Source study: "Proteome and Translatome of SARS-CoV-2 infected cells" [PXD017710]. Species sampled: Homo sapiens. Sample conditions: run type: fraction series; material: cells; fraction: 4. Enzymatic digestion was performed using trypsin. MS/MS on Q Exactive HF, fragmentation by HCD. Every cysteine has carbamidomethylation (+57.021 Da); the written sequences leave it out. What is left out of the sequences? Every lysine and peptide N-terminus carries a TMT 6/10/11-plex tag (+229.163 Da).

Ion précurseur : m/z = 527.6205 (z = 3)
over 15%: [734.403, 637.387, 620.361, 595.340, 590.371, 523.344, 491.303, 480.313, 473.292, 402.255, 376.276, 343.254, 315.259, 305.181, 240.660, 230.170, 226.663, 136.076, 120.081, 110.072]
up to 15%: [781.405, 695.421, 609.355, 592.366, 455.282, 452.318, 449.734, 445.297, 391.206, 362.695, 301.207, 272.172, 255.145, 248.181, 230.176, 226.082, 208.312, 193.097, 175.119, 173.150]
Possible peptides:
1. IHEN(+0.98)GYNFK: very high, 99%
Modified residues: deamidation on N4
Theoretical neutral mass: 1579.8400 Da
Error: -0.2 ppm
Explained intensity: 67%
Cleavages seen: 8 of 8
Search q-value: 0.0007
Measured neutral mass: 1579.840 Da
Order taken from the database: none
Annotated peaks: 376.276 (y1); 523.344 (y2); 637.387 (y3); 343.254 (b1); 480.313 (b2); 240.660 (b2^2); 609.355 (b3); 305.181 (b3^2); 362.695 (b4^2); 781.405 (b5); 391.206 (b5^2); 620.361 (y3-17); 315.259 (a1); 452.318 (a2); 110.072 (imm(H)); 120.081 (imm(F)); 136.076 (imm(Y)); 230.170 (tag ion)